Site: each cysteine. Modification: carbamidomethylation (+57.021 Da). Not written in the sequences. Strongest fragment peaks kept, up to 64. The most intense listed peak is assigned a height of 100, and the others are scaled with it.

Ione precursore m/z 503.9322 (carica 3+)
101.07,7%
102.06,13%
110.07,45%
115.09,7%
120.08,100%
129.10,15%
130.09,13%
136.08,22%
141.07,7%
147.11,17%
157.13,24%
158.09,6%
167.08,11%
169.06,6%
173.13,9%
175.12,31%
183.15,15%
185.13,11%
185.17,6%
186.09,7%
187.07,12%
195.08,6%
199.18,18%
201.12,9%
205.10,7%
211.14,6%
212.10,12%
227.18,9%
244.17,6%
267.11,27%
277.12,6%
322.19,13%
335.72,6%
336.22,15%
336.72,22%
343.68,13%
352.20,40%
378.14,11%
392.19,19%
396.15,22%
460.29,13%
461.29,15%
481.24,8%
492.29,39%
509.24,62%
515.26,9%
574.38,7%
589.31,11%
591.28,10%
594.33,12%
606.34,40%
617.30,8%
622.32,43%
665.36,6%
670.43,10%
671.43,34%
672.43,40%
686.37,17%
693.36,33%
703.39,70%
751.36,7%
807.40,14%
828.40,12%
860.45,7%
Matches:
* HEELLANPNGLFR, 0.99
Modifications: none
Theoretical neutral mass: 1508.7736 Da
Precursor mass error: +0.8 ppm
Matched intensity: 64%
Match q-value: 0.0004
Residues the ladder does not order: H1-E2, G10-L11
Matched peaks: immonium E at 102.06, immonium H at 110.07, immonium F at 120.08, internal LA-CO at 157.13, y(1)-NH3 at 158.09, y(1) at 175.12, internal LA at 185.13, internal AN at 186.09, internal LL-CO at 199.18, internal NP at 212.10, internal LL at 227.18, b(2) at 267.11, y(2) at 322.19, y(6)-NH3^2 at 343.68, y(6)^2 at 352.20, b(3)-H2O at 378.14, b(3) at 396.15, a(4) at 481.24, y(4) at 492.29, b(4) at 509.24, y(5)-NH3 at 589.31, a(5) at 594.33, y(5) at 606.34, b(5) at 622.32, a(6) at 665.36, y(6)-NH3 at 686.37, b(6) at 693.36, y(6) at 703.39, b(7) at 807.40

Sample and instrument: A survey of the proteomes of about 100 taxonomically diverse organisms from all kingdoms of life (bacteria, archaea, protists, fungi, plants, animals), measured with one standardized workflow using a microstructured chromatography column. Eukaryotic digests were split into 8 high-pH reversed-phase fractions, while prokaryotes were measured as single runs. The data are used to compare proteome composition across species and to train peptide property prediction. Proteins were cut into peptides with trypsin. The instrument in this experiment was Q Exactive; ions were fragmented by HCD.